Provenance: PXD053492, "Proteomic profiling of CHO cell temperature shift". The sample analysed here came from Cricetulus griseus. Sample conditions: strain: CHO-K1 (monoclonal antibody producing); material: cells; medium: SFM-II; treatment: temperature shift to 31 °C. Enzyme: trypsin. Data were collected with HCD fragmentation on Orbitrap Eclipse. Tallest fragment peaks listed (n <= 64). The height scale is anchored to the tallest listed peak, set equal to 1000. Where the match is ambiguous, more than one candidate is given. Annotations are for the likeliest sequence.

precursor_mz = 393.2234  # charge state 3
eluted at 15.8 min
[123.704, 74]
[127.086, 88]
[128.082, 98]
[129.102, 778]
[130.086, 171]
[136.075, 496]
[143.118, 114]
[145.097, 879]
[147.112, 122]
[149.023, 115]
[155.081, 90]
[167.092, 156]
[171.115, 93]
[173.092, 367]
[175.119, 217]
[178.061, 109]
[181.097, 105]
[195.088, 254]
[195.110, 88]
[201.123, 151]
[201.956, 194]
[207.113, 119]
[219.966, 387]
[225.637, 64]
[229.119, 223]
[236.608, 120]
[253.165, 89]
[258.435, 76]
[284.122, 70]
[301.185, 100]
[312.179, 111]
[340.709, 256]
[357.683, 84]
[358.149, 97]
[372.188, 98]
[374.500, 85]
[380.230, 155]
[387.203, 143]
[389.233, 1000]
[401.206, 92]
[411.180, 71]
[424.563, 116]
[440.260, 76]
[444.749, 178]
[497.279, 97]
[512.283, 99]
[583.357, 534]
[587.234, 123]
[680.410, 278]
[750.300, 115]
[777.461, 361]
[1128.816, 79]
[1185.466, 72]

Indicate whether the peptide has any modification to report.
No, none to report.

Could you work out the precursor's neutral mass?
Neutral mass = 3 × (m/z − 1.00728) = 1176.648 Da.

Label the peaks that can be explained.
- 147.112: y1
- 301.185: y3
- 583.357: y6
- 680.410: y7
- 340.709: y7(2+)
- 777.461: y8
- 389.233: y8(2+)
- 173.092: b2
- 401.206: b4
- 129.102: y1-H2O
- 130.086: y1-NH3
- 444.749: y9-H2O(2+)
- 155.081: b2-H2O
- 145.097: a2
- 201.123: int(VE-CO)
- 229.119: int(VE)
- 380.230: int(PPGK)

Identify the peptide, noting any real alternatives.
TAVEPPPGKGPK
P(correct): 99%

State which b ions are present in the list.
b2 and b4.

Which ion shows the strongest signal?
The ion observed at m/z 389.233 is y8(2+). It represents the last 8 residues (PPPGKGPK), charge 2+.